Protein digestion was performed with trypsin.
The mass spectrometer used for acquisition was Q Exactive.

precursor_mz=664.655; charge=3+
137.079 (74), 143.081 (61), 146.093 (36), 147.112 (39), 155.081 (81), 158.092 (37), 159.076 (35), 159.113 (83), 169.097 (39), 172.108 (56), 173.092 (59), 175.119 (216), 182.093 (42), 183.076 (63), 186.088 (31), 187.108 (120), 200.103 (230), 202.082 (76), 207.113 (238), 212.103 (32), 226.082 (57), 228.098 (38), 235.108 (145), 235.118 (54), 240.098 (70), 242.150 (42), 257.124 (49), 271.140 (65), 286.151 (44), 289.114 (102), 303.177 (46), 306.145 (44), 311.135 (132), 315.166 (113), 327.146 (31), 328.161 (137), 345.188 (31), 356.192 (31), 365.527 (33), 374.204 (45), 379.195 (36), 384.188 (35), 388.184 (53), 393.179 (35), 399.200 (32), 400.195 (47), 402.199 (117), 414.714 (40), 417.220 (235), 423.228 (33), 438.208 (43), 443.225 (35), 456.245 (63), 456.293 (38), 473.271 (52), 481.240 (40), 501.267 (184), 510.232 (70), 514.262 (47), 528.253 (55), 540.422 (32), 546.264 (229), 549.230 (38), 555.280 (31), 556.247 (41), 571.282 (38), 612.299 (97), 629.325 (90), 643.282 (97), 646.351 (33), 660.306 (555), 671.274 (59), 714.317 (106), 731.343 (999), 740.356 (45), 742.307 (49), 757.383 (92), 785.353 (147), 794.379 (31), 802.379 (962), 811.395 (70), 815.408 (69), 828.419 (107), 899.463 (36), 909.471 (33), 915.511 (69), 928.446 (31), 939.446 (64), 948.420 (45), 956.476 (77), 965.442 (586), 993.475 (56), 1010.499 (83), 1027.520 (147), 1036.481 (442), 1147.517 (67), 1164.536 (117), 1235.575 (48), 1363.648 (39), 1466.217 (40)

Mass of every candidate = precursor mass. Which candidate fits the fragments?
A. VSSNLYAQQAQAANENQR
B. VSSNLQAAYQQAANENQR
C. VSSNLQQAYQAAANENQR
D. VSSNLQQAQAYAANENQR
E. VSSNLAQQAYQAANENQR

Final answer: D, VSSNLQQAQAYAANENQR. Matched b and y fragment ions: 10 for A, 12 for B, 16 for C, 19 for D and 13 for E.

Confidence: near certain
Fragment matches: y6 at 731.343, y7 at 802.379, y8 at 965.442, y5 at 660.306, y9 at 1036.481, internal AY-28 at 207.113, y3 at 417.220, internal QA at 200.103, y4 at 546.264, y1 at 175.119, b5 at 501.267, b10 at 1027.520, y7-17 at 785.353, internal AY at 235.108, internal QQA at 328.161, b2 at 187.108, y10 at 1164.536, internal SSNL at 402.199, internal SNL at 315.166, b8 at 828.419, y6-17 at 714.317, internal SSN at 289.114, y5-17 at 643.282, b6-17 at 612.299, b7 at 757.383, b6 at 629.325, b10-17 at 1010.499, a2 at 159.113, b9 at 956.476, internal SN at 202.082, y9-17(2+) at 510.232, b8-17 at 811.395, y10-17 at 1147.517, internal AQA at 271.140, b9-17 at 939.446, internal AA at 143.081, internal QA-28 at 172.108, y4-18 at 528.253, b4 at 388.184, a5 at 473.271, internal QQ at 257.124, y11 at 1235.575, y3-17 at 400.195, y2 at 303.177, y8-17 at 948.420, b7-17 at 740.356, y2-17 at 286.151, internal AYA at 306.145, internal LQ at 242.150, b2-18 at 169.097, y1-17 at 158.092, internal SNLQ at 443.225, y7-17(2+) at 393.179, internal QAQA at 399.200, internal NLQ at 356.192, internal AN at 186.088, y14-17(2+) at 794.379